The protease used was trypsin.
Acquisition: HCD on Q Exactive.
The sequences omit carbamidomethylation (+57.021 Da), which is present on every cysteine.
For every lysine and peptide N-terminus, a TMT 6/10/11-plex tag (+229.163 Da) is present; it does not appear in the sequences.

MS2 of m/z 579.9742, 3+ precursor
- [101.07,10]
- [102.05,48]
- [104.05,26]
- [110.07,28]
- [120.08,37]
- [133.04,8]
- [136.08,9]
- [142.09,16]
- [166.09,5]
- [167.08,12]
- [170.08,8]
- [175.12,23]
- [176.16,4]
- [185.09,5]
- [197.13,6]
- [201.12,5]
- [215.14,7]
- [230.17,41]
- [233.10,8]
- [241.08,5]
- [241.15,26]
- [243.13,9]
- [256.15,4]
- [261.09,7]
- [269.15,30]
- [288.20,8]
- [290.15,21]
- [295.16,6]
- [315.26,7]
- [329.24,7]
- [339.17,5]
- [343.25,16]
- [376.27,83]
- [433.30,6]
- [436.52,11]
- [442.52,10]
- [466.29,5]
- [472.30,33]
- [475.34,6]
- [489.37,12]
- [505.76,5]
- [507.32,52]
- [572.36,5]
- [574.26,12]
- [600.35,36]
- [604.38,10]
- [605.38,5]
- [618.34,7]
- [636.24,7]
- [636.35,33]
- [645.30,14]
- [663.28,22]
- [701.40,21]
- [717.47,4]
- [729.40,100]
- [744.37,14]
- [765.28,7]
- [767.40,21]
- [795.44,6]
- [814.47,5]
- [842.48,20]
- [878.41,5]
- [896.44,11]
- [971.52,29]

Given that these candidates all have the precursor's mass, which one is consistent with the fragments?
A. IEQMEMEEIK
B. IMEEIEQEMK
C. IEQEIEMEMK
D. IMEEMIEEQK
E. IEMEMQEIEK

Option C: IEQEIEMEMK.

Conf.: probable, 90%
Assignments: 729.40 b4, 376.27 y1, 507.32 y2, 102.05 imm. E, 230.17 cleaved tag, 600.35 b3, 472.30 b2, 636.35 y3, 971.52 b6, 104.05 imm. M, 701.40 a4, 767.40 y4, 842.48 b5, 343.25 b1, 896.44 y5, 101.07 imm. Q, 243.13 int. EI, 233.10 int. EM-CO, 618.34 y3-H2O, 215.14 int. EI-CO, 261.09 int. EM, 315.26 a1, 572.36 a3
Apparently also in the isolation window: DNDAVFEIDIK, charge 3, m/z 579.65; its peaks: 574.26 b3, 604.38 y3, 645.30 b4, 717.47 y4, 744.37 b5